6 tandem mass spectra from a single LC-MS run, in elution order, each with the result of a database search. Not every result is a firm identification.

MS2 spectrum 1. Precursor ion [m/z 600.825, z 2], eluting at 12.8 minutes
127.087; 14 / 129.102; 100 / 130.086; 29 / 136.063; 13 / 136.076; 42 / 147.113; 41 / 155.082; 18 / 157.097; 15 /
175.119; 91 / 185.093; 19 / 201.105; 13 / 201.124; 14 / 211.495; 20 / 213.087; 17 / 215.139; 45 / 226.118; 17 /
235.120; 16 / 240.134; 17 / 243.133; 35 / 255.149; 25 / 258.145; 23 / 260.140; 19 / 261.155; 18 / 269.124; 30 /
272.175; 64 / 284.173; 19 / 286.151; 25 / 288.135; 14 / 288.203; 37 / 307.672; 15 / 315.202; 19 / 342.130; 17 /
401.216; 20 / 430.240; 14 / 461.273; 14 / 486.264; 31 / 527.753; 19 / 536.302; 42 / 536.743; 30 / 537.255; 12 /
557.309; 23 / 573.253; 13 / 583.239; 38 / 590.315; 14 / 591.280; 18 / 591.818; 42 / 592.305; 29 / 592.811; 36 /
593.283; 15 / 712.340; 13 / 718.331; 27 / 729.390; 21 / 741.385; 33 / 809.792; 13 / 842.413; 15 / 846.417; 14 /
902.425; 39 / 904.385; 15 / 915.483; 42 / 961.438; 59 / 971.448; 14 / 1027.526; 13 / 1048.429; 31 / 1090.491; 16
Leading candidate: ERPETSAALAR
Probability: 0.90
Chemical formula: C49H85N17O18
Calculated monoisotopic mass: 1199.6258 Da
Protein match: Coiled-coil domain-containing protein R3HCC1L (R3HCC1L, Q7Z5L2)
Species: Homo sapiens
Ions assigned: y1+ at 175.119 | y9+ at 915.483 | y10++ at 536.302 | b2+ at 286.151 | b8+ at 842.413 | y8-NH3++ at 401.216 | b2-NH3+ at 269.124 | prec-H2O++ at 591.818 | prec-NH3++ at 592.305 | prec-NH3++ M+1 at 592.811

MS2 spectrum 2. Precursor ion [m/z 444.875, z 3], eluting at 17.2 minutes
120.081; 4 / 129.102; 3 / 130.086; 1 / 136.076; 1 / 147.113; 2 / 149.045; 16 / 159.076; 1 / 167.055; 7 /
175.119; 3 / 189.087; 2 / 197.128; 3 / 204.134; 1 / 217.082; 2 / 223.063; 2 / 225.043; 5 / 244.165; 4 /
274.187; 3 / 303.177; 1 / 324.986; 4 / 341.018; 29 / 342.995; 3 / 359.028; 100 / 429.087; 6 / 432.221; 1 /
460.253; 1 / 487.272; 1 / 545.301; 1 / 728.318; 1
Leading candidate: QLDTFEEEHGK
Probability: 0.90
Chemical formula: C57H85N15O22
Calculated monoisotopic mass: 1331.5994 Da
Protein match: Nesprin-2 (SYNE2, Q8WXH0)
Species: Homo sapiens
Ions assigned: y1+ at 147.113 | y2+ at 204.134 | y6+ at 728.318 | y1-H2O+ at 129.102 | y1-NH3+ at 130.086 | immonium F at 120.081

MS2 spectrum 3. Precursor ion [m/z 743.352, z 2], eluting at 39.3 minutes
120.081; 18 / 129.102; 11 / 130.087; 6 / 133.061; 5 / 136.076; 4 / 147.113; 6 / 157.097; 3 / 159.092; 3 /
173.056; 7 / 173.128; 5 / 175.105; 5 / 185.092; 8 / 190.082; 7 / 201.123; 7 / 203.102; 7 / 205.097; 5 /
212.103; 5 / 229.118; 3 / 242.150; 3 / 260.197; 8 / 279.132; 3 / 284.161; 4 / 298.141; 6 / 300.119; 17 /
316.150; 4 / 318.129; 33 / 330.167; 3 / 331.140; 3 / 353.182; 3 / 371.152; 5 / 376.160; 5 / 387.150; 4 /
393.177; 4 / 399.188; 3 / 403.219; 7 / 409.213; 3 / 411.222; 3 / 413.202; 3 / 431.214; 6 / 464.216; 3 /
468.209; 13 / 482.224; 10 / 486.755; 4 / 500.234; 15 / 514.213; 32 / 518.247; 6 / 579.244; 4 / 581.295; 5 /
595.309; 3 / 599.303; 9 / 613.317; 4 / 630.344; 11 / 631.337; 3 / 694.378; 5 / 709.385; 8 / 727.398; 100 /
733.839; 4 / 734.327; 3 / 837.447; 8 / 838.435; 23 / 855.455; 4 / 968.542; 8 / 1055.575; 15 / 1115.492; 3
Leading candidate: EAGLSNAAFESDFK
Probability: 0.60
Next best: anything else - 0.40
Ions assigned: y1+ at 147.113 | y3+ at 409.213 | y10+ at 1115.492 | y1-H2O+ at 129.102 | y1-NH3+ at 130.087 | b4-H2O+ at 353.182 | prec-H2O++ at 734.327 | immonium F at 120.081

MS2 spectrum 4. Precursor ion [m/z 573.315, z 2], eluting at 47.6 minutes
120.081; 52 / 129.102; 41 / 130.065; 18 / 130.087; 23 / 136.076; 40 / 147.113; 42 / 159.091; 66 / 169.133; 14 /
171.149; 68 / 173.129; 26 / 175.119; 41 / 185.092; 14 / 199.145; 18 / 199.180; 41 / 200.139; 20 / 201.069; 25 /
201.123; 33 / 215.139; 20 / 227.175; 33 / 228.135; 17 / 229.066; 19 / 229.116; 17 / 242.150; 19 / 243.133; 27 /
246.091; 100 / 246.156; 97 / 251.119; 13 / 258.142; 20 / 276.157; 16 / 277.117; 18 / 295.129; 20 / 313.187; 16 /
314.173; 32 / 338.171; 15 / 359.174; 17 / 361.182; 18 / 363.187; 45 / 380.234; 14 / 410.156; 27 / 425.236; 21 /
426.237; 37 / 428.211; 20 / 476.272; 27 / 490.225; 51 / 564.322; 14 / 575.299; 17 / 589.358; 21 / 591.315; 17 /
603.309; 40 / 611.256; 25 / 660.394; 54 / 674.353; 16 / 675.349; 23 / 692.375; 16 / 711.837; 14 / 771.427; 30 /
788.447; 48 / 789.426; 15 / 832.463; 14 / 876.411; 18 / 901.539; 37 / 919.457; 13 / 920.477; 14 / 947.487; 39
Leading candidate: VVDLQAMLEK
Probability: 0.99
Chemical formula: C50H88N12O16S
Calculated monoisotopic mass: 1144.6162 Da
Protein match: Pericentrin (PCNT, O95613)
Species: Homo sapiens
Ions assigned: y1+ at 147.113 | y2+ at 276.157 | y5+ at 591.315 | y7+ at 832.463 | y8+ at 947.487 | b2+ at 199.145 | b3+ at 314.173 | y1-H2O+ at 129.102 | y1-NH3+ at 130.087 | y2-H2O+ at 258.142 | a2+ at 171.149

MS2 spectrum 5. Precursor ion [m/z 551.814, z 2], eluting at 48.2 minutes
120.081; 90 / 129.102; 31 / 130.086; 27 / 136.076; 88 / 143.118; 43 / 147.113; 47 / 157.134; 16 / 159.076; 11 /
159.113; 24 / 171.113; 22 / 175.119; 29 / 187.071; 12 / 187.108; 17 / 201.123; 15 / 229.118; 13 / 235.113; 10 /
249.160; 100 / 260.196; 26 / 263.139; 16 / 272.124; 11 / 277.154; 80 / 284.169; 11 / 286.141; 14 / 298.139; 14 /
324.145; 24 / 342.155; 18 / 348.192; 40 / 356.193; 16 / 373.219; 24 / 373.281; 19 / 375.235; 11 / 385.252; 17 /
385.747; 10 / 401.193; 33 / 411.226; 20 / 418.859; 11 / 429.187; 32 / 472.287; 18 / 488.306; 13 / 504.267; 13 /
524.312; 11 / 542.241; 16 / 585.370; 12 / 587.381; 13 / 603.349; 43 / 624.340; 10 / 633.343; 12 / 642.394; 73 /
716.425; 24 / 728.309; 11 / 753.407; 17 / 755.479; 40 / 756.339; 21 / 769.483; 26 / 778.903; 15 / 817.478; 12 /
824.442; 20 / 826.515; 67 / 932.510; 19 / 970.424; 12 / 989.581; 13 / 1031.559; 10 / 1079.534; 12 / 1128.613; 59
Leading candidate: GLDTLVESIR
Probability: 0.90
Chemical formula: C47H83N13O17
Calculated monoisotopic mass: 1101.6030 Da
Protein match: B-cell lymphoma/leukemia 10 (BCL10, O95999)
Species: Homo sapiens
Ions assigned: y1+ at 175.119 | y3+ at 375.235 | y5+ at 603.349 | y6+ at 716.425 | y7+ at 817.478 | y8+ at 932.510 | b2+ at 171.113 | b3+ at 286.141 | a2+ at 143.118
Likely interfering peptide: LYALGLVPTR (2+, m/z 551.84): b2+ at 277.154 | b3+ at 348.192 | y3+ at 373.219 | y4+ at 472.287 | y5+ at 585.370 | y6+ at 642.394 | y7+ at 755.479 | y8+ at 826.515 | y9+ at 989.581

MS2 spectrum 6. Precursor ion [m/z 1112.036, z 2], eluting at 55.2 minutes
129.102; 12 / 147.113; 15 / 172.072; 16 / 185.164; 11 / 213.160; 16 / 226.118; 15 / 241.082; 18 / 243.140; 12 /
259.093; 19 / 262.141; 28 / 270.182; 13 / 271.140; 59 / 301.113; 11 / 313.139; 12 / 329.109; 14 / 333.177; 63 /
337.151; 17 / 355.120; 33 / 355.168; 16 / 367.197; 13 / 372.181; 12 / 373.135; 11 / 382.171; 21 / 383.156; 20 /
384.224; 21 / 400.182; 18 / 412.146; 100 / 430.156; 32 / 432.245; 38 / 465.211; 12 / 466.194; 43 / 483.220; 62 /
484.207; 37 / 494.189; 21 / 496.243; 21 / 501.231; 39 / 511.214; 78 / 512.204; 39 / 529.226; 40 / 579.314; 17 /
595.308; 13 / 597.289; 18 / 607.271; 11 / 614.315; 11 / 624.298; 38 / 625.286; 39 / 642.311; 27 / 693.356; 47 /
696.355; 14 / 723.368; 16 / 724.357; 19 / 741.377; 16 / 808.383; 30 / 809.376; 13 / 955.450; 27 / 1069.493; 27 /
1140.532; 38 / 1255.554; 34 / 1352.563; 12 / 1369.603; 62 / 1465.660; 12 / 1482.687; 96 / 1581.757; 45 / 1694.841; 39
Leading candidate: EENGVLVLNDANFDNFVADK
Probability: 0.99
Chemical formula: C97H147N25O35
Calculated monoisotopic mass: 2222.0491 Da
Protein match: Protein disulfide-isomerase A4 (PDIA4, P13667)
Species: Homo sapiens
Ions assigned: y1+ at 147.113 | y2+ at 262.141 | y3+ at 333.177 | y4+ at 432.245 | y5+ at 579.314 | y6+ at 693.356 | y7+ at 808.383 | y8+ at 955.450 | y9+ at 1069.493 | y10+ at 1140.532 | y11+ at 1255.554 | y12+ at 1369.603 | y13+ at 1482.687 | y14+ at 1581.757 | y15+ at 1694.841 | b2+ at 259.093 | b3+ at 373.135 | b4+ at 430.156 | b5+ at 529.226 | b6+ at 642.311 | b7+ at 741.377 | y1-H2O+ at 129.102 | y12-NH3+ at 1352.563 | y13-NH3+ at 1465.660 | b2-H2O+ at 241.082 | b4-H2O+ at 412.146 | b5-H2O+ at 511.214 | b6-H2O+ at 624.298 | b6-NH3+ at 625.286 | b7-H2O+ at 723.368 | b7-NH3+ at 724.357 | a5+ at 501.231 | a6+ at 614.315 | int NG at 172.072 | int VL-CO at 185.164 | int VL at 213.160 | int GVL at 270.182 | int NGV at 271.140 | int ENG at 301.113 | int NGVL at 384.224 | int ENGV at 400.182

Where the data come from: Species sampled: Homo sapiens. Sample conditions: strain: HBMEC (human brain microvascular endothelial cells). Proteins were digested with trypsin. MS/MS on Q Exactive HF, fragmentation by HCD.